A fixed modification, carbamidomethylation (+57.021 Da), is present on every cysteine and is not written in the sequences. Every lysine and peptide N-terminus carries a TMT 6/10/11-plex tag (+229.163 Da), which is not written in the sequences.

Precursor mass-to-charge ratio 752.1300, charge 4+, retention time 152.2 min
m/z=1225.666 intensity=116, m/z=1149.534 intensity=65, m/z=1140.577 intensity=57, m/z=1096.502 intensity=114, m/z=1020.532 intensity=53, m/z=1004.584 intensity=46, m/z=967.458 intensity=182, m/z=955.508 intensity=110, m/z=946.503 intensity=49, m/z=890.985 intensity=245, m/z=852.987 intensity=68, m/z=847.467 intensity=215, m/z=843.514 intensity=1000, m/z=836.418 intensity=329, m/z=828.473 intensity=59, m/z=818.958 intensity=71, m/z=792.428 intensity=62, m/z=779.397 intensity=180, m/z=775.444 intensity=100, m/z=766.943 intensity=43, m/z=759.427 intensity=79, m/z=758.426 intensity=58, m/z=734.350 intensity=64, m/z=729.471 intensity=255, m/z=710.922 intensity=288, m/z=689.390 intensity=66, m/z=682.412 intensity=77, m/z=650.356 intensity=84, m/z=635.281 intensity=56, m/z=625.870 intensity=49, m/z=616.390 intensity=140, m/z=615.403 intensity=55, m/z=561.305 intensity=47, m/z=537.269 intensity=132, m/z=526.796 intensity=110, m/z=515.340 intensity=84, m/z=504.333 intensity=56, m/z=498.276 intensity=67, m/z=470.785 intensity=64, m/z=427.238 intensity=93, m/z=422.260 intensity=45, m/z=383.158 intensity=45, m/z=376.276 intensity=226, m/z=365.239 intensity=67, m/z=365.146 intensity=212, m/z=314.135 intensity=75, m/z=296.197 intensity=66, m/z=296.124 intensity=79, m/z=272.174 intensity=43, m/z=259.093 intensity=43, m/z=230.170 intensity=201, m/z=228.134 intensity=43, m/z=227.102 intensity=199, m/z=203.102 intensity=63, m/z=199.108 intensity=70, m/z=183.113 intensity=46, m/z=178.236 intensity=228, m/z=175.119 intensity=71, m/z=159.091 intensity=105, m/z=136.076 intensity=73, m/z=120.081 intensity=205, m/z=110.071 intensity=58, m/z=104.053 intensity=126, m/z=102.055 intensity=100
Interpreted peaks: 102.055 is immonium E, 104.053 is immonium M, 120.081 is immonium F, 230.170 is cleaved tag, 376.276 is y1, 537.269 is b2, 625.870 is y8++, 650.356 is b3, 682.412 is y9++, 710.922 is y10++, 775.444 is y11++, 779.397 is b4, 818.958 is y12++, 836.418 is b5, 847.467 is y13++, 890.985 is y14++, 946.503 is y15-H2O++, 955.508 is y15++, 967.458 is b6, 1096.502 is b7
Proposed peptide: FCLEGMEESGSEGLEELIFSRK
Confidence: 0.99
Modifications: only the fixed ones; Error: -0.6 ppm; Protein's organism: Felis catus

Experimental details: Organism(s): Felis catus. The proteins underwent trypsin digestion. The instrument in this experiment was Orbitrap Fusion Lumos.